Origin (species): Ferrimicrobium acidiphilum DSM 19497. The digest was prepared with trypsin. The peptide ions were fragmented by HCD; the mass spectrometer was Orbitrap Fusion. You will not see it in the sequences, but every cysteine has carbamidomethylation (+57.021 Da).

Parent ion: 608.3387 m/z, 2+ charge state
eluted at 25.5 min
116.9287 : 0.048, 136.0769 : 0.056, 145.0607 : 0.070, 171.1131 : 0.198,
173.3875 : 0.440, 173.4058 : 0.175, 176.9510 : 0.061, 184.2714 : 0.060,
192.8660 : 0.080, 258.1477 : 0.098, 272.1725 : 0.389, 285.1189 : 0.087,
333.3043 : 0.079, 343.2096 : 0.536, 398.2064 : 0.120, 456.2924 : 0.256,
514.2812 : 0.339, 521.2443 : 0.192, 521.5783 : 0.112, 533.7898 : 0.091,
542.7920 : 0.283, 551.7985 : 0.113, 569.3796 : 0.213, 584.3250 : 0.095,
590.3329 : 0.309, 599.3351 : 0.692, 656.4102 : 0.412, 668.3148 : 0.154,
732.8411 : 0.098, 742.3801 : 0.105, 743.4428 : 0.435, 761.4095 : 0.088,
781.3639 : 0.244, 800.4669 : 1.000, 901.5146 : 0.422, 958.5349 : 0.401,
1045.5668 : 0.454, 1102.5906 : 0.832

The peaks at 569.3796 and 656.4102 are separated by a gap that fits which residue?
Here the gap is 87.0306, a match for serine (S) with its residue mass of 87.0320.

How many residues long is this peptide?
Residues: 13.

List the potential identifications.
IGSGTGSSLLAPR - 0.99

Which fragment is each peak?
800.4669 is y(8), 1102.5906 is y(12), 599.3351 is p-H2O++, 343.2096 is y(3), 1045.5668 is y(11), 743.4428 is y(7), 901.5146 is y(9), 656.4102 is y(6), 958.5349 is y(10), 272.1725 is y(2), 514.2812 is y(11)-H2O++, 542.7920 is y(12)-H2O++, 456.2924 is y(4), 569.3796 is y(5), 171.1131 is b(2), 398.2064 is b(5)-H2O, 551.7985 is y(12)++, 742.3801 is b(9)-H2O, 258.1477 is b(3), 145.0607 is GS internal

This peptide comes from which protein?
Uncharacterized protein (FEAC_24340, A0A0D8FRA0), residues 620 to 632.

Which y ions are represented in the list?
y2, y3, y4, y5, y6, y7, y8, y9, y10, y11 and y12.